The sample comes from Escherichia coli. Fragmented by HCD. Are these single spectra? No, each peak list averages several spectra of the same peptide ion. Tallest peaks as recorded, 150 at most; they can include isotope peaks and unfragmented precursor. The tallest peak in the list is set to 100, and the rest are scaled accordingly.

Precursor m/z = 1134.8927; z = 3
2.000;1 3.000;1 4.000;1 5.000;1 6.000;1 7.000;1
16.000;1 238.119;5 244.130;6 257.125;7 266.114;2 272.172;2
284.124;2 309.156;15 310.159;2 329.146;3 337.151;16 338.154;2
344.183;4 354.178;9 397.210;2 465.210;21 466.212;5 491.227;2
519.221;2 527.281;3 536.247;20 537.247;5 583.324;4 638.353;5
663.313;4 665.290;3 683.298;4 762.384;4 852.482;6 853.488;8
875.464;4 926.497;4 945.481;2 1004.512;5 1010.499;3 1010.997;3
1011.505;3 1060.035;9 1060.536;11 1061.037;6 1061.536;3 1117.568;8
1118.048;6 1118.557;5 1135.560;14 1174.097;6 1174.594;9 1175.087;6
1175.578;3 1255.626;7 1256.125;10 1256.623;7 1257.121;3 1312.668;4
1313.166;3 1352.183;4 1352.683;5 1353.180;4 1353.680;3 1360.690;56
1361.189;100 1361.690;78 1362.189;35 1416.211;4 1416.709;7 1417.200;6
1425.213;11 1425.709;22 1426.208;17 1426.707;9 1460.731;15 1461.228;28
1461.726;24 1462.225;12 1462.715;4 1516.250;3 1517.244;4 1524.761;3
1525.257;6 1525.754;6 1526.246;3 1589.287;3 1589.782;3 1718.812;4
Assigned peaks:
| m/z | ion |
|---|---|
| 272.17 | y(2) +PR |
| 1010.50 | y(18) 2+ |
| 1060.04 | y(19) 2+ +V |
| 1174.10 | y(21) 2+ +LD |
| 1255.63 | y(22) 2+ +Y |
| 1360.69 | y(24) 2+ +PL |
| 1425.21 | y(25) 2+ +E |
| 1460.73 | y(26) 2+ +A |
| 1524.76 | y(27) 2+ +Q |
| 284.12 | b(3) +EPG |
| 683.30 | b(7) |
| 527.28 | y(9)-H2O 2+ |
| 1352.18 | y(24)-NH3 2+ |
| 1416.21 | y(25)-H2O 2+ |
| 1416.71 | y(25)-NH3 2+ |
| 1516.25 | y(27)-NH3 2+ |
| 266.11 | b(3)-H2O |
| 337.15 | b(4)-H2O |
| 465.21 | b(5)-H2O |
| 536.25 | b(6)-H2O |
| 665.29 | b(7)-H2O |
| 257.13 | int. GAQ |
| 329.15 | int. QAE |
| 344.18 | int. ETL |
| 354.18 | int. PGAQ |
| 338.15 | b(4)-H2O isotope |
| 466.21 | b(5)-H2O isotope |
| 537.25 | b(6)-H2O isotope |
| 1011.00 | y(18) 2+ isotope |
| 1011.51 | y(18) 2+ 2nd isotope |
| 1060.54 | y(19) 2+ isotope |
| 1061.04 | y(19) 2+ 2nd isotope |
| 1061.54 | y(19) 2+ 3rd isotope |
| 1174.59 | y(21) 2+ isotope |
| 1175.09 | y(21) 2+ 2nd isotope |
| 1175.58 | y(21) 2+ 3rd isotope |
| 1256.13 | y(22) 2+ isotope |
| 1256.62 | y(22) 2+ 2nd isotope |
| 1257.12 | y(22) 2+ 3rd isotope |
| 1352.68 | y(24)-NH3 2+ isotope |
| 1353.18 | y(24)-NH3 2+ 2nd isotope |
| 1353.68 | y(24)-NH3 2+ 3rd isotope |
| 1361.19 | y(24) 2+ isotope |
| 1361.69 | y(24) 2+ 2nd isotope |
| 1362.19 | y(24) 2+ 3rd isotope |
| 1417.20 | y(25)-NH3 2+ isotope |
| 1425.71 | y(25) 2+ isotope |
| 1426.21 | y(25) 2+ 2nd isotope |
| 1426.71 | y(25) 2+ 3rd isotope |
| 1461.23 | y(26) 2+ isotope |
| 1461.73 | y(26) 2+ 2nd isotope |
| 1462.23 | y(26) 2+ 3rd isotope |
| 1525.26 | y(27) 2+ isotope |
| 1525.75 | y(27) 2+ 2nd isotope |
| 1526.25 | y(27) 2+ 3rd isotope |
Peptide call: EPGAQAEPLYLDVMTALAEAFNNGERETLPR (probable)
Monoisotopic mass: 3401.6562 Da | Explained intensity: 82% | Bonds covered: 10 of 30